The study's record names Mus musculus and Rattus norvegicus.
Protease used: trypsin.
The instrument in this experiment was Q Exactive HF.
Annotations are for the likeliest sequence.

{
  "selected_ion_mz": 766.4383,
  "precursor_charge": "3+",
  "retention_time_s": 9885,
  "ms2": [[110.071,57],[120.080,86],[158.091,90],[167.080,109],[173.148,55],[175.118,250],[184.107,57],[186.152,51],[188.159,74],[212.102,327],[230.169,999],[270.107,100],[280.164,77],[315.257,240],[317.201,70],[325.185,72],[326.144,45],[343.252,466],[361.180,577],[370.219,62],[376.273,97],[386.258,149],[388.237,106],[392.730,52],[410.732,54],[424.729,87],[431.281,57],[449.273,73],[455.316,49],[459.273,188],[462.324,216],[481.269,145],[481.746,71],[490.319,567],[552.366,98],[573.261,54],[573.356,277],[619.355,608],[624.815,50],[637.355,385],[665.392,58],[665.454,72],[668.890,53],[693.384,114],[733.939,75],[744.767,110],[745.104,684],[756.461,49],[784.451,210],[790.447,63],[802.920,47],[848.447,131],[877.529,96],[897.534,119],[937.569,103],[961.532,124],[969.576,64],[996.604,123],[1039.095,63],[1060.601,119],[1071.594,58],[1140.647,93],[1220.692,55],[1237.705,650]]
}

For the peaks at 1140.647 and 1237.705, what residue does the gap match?
The step is 97.058; proline (P) has residue mass 97.053 and matches it.

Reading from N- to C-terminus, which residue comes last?
The residue is arginine (R).

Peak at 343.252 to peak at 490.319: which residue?
Delta = 147.067; match: phenylalanine (F) (residue mass 147.068).

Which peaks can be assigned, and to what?
immonium F: 120.08
y1-NH3: 158.09
y1: 175.12
int PN-CO: 184.11
int PN: 212.10
whole tag: 230.17
int PDG: 270.11
a1: 315.26
int PNL: 325.19
b1: 343.25
y3: 361.18
int PK(+229.16): 455.32
a2: 462.32
b2: 490.32
int PPK(+229.16): 552.37
y5: 573.26
b3-CH4SO: 573.36
y9++: 619.36
b3: 637.36
int PPK(+229.16)I: 665.45
y10++: 668.89
precursor-CH4SO+++: 745.10
b5-CH4SO: 784.45
b5: 848.45
int PPK(+229.16)IPD: 877.53
b6-CH4SO: 897.53
b6: 961.53
b7-CH4SO: 996.60
b7: 1060.60
y8: 1140.65
y9: 1237.71

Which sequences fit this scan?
{"(+229.16)-LFM(+15.99)PNLVPPK(+229.16)IPDGER": 0.99}

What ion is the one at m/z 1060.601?
m/z 1060.601 represents b7, namely the first 7 residues (LFMPNLV), charge 1+.

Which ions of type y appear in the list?
y1, y3, y5, y8, y9 and y10.